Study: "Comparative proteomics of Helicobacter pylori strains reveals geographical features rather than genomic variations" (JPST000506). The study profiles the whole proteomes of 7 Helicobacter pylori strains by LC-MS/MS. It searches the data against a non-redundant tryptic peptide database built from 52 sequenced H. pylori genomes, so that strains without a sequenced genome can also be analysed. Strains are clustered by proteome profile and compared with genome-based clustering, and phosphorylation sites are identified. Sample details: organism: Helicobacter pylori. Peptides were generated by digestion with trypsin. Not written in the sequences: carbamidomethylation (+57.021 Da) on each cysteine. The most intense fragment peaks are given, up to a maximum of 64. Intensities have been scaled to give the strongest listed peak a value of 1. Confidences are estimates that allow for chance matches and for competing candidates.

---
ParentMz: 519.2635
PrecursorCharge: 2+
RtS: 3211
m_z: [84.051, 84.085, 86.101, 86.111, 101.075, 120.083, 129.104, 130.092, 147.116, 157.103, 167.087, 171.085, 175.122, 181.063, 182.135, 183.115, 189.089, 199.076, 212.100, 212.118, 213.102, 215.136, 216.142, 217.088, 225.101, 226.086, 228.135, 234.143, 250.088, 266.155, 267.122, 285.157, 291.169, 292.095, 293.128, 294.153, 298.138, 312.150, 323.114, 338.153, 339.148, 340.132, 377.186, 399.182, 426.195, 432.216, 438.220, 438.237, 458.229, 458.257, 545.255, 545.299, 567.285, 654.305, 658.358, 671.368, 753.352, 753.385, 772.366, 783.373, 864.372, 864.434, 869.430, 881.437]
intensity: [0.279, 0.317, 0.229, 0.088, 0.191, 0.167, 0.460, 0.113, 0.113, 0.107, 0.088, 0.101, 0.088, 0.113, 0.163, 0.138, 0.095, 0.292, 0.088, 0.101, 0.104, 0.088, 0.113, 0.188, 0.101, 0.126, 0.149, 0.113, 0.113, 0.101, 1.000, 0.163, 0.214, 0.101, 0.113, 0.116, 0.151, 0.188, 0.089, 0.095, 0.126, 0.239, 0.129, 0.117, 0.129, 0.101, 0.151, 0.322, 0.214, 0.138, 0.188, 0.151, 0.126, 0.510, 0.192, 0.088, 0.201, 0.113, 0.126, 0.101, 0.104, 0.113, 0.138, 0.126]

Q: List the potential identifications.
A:
1) GVQVSEFGSK - 0.99

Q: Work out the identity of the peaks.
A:
- 654.305: y6
- 129.104: a2
- 438.237: y4
- 291.169: y3
- 120.083: Imm-F
- 285.157: b3
- 377.186: y7^2
- 567.285: y5
- 881.437: y8
- 234.143: y2
- 753.385: y7
- 432.216: y8-18^2

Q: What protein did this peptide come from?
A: Protein translocase subunit SecF (secF, O26073, Helicobacter pylori), residues 76 to 85.